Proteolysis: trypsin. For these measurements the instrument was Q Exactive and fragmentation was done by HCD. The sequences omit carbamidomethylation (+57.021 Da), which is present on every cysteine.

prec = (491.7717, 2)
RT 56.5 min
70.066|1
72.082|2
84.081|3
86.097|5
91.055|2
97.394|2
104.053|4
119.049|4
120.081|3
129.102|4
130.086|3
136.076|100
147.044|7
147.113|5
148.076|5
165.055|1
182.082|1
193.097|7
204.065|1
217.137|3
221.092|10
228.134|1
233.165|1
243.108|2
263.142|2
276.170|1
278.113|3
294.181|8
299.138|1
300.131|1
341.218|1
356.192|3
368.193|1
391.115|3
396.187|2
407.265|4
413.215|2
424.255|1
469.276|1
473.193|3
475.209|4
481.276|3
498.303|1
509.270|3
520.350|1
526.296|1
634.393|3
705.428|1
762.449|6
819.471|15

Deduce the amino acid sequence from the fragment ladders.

The precursor ion at m/z 491.7717 carries charge 2+, so its neutral mass is 981.529 Da.

From a start of water plus a proton (19.018), the y ions read from the C-terminal end:
y1 147.113: +128.095 = K
y2 294.181: +147.068 = F
y3 407.265: +113.084 = L/I
y4 520.350: +113.085 = L/I
y5 634.393: +114.043 = N
y6 705.428: +71.035 = A
y7 762.449: +57.021 = G
y8 819.471: +57.022 = G
Last y ion to MH+: 163.07 = Y

Reading the b ions from the N-terminus, with a proton (1.007) as the start:
b2 221.092: +220.085 = maybe G + Y; order not shown
b3 278.113: +57.021 = G

The matched peptide reads YGGANLLFK and has a calculated mass of 981.528 Da. These steps cannot tell L from I.

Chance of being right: 0.99
Peak identities: y1 at 147.11 | y2 at 294.18 | y3 at 407.27 | y4 at 520.35 | y5 at 634.39 | y6 at 705.43 | y7 at 762.45 | y8 at 819.47 | b2 at 221.09 | b3 at 278.11 | y1-18 at 129.10 | y1-17 at 130.09 | y2-18 at 276.17 | a2 at 193.10 | internal-NL at 228.13 | internal-GAN at 243.11 | internal-GGAN at 300.13 | internal-NLL at 341.22 | internal-GANL at 356.19 | imm(K-17) at 84.08 | imm(L/I) at 86.10 | imm(F) at 120.08 | imm(Y) at 136.08